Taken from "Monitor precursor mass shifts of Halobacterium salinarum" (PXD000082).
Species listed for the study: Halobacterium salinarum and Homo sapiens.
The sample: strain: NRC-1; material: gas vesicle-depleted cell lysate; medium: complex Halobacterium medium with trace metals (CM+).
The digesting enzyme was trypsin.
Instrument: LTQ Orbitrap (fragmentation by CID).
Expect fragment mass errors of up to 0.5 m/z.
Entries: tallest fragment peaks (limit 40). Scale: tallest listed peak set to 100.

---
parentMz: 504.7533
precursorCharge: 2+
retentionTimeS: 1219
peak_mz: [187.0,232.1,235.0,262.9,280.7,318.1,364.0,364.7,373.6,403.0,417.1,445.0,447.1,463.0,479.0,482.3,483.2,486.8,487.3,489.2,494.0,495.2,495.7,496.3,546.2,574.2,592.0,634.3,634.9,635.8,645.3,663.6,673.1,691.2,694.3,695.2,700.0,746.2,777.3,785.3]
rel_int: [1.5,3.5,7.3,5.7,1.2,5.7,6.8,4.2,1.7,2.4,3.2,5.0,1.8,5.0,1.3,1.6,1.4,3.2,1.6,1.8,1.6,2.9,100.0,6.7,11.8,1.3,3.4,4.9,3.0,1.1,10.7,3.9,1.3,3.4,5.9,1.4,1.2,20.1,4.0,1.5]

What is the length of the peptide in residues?
The peptide has 9 residues.

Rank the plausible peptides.
DFTVEVNGK - firm

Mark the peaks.
235.0 -> a2, 262.9 -> b2, 318.1 -> y3, 364.0 -> b3, 417.1 -> y4, 445.0 -> b4-H2O, 463.0 -> b4, 495.7 -> precursor-H2O 2+, 546.2 -> y5, 592.0 -> b5, 645.3 -> y6, 691.2 -> b6, 746.2 -> y7

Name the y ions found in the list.
y3, y4, y5, y6 and y7.